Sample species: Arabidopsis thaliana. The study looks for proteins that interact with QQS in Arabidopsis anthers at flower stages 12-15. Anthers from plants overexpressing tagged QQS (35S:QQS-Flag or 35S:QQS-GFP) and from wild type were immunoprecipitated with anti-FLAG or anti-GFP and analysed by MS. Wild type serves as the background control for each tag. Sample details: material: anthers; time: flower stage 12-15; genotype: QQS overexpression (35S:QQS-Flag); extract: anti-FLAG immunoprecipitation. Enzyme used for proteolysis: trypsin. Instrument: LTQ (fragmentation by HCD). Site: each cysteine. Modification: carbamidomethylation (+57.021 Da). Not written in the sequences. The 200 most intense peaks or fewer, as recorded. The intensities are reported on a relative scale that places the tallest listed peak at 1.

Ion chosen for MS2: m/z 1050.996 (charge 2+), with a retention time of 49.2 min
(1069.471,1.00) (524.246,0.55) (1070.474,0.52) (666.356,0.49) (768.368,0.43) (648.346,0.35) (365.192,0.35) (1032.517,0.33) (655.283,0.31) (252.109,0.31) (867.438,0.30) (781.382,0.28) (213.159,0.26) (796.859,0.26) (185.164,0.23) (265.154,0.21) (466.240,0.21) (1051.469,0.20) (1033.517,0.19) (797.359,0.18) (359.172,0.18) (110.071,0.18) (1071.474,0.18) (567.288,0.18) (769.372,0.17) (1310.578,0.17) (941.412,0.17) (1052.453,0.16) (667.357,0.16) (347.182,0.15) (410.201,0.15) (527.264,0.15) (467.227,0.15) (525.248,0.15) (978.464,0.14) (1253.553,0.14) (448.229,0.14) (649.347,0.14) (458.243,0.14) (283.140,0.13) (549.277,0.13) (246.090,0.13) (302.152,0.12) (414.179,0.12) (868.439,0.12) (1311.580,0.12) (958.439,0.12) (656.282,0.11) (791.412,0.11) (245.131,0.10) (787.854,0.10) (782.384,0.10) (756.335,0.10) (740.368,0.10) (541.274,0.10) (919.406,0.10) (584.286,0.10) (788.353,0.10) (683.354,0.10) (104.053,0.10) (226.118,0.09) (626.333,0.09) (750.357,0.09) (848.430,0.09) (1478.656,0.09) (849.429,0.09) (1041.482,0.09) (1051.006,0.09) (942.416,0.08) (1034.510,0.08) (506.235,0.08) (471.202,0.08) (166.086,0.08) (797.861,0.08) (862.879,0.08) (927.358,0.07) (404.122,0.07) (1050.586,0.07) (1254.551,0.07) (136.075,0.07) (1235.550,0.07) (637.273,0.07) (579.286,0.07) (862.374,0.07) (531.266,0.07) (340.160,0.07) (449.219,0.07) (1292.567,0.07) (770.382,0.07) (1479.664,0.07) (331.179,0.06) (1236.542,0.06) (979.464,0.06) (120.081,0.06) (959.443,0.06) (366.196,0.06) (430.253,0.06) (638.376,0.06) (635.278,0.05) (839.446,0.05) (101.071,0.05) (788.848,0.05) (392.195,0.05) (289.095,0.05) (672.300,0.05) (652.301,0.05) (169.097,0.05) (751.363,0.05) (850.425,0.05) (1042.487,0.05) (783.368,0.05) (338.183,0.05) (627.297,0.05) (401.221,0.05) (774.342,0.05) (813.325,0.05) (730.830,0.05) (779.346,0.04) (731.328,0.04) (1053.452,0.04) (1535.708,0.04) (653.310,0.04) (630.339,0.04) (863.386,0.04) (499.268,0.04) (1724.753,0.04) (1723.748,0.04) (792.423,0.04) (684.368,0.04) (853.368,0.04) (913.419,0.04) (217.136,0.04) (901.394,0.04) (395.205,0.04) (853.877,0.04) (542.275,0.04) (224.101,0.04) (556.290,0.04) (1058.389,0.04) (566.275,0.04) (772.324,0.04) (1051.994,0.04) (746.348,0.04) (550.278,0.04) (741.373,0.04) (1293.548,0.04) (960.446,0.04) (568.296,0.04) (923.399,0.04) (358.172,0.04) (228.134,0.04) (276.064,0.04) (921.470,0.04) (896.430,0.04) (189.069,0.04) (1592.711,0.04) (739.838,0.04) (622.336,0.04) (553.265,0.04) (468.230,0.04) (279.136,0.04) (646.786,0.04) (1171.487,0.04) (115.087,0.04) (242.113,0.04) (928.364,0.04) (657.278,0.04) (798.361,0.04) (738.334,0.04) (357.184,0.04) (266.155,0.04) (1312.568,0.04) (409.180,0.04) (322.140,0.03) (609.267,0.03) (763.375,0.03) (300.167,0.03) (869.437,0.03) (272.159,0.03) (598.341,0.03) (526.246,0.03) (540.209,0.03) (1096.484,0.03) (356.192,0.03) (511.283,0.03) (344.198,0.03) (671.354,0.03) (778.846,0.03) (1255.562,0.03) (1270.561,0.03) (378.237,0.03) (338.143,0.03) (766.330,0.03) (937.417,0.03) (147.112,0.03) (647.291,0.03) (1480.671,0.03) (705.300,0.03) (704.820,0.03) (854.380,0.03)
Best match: HNITTVDCQPSGPAGGMLVF
Estimated probability: 99%
Competing matches: n/a
PTMs: only the fixed ones; Elemental formula: C90H141N25O29S2; Peptide ends: one end was not made by the enzyme; Order not shown by the fragments: H1-N2, P10-S11, P13-A14
Identified fragments: 101.07 imm. Q, 104.05 imm. M, 110.07 imm. H, 120.08 imm. F, 166.09 y1, 169.10 int. PA, 185.16 int. LV-CO, 189.07 int. GM, 213.16 int. LV, 217.14 int. ML-CO, 224.10 int. PSG-H2O, 226.12 int. QP, 228.13 int. NI, 242.11 int. PSG, 245.13 int. ML, 246.09 int. GGM, 252.11 b2, 265.15 y2, 266.16 y2 13C, 276.06 int. DC, 283.14 int. GPAG, 289.10 int. CQ, 302.15 int. GML, 344.20 int. MLV, 347.18 b3-H2O, 359.17 int. GGML, 365.19 b3, 366.20 b3 13C, 378.24 y3, 401.22 int. GMLV, 404.12 int. DCQ, 410.20 int. PSGPA, 414.18 int. PAGGM, 448.23 b4-H2O, 466.24 b4, 467.23 int. PSGPAG, 468.23 int. PSGPAG 13C, 527.26 int. PAGGML, 549.28 b5-H2O, 550.28 b5-H2O 13C, 567.29 b5, 568.30 b5 13C, 646.79 b12-H2O++, 647.29 b12-H2O++ 13C, 648.35 b6-H2O, 649.35 b6-H2O 13C, 666.36 b6, 667.36 b6 13C, 730.83 b14-H2O++, 731.33 b14-H2O++ 13C, 739.84 b14++, 763.38 b7-H2O, 781.38 b7, 782.38 b7 13C, 787.85 b16-H2O++, 788.35 b16-H2O++ 13C, 788.85 b16-H2O++ 13C2, 791.41 y8, 796.86 b16++, 797.36 b16++ 13C, 797.86 b16++ 13C2, 798.36 b16++ 13C3, 848.43 y9, 849.43 y9 13C, 850.43 y9 13C2, 853.37 b17-H2O++, 853.88 b17-H2O++ 13C, 854.38 b17-H2O++ 13C2, 862.37 b17++, 862.88 b17++ 13C, 863.39 b17++ 13C2, 913.42 a8, 923.40 b8-H2O, 941.41 b8, 942.42 b8 13C, 1032.52 y11, 1033.52 y11 13C, 1041.48 a9, 1042.49 a9 13C, 1069.47 b9, 1070.47 b9 13C, 1071.47 b9 13C2, 1235.55 b11-H2O, 1253.55 b11, 1254.55 b11 13C, 1255.56 b11 13C2, 1292.57 b12-H2O, 1293.55 b12-NH3, 1310.58 b12, 1311.58 b12 13C, 1478.66 b14, 1479.66 b14 13C, 1480.67 b14 13C2, 1592.71 b16, 1723.75 b17, 1724.75 b17 13C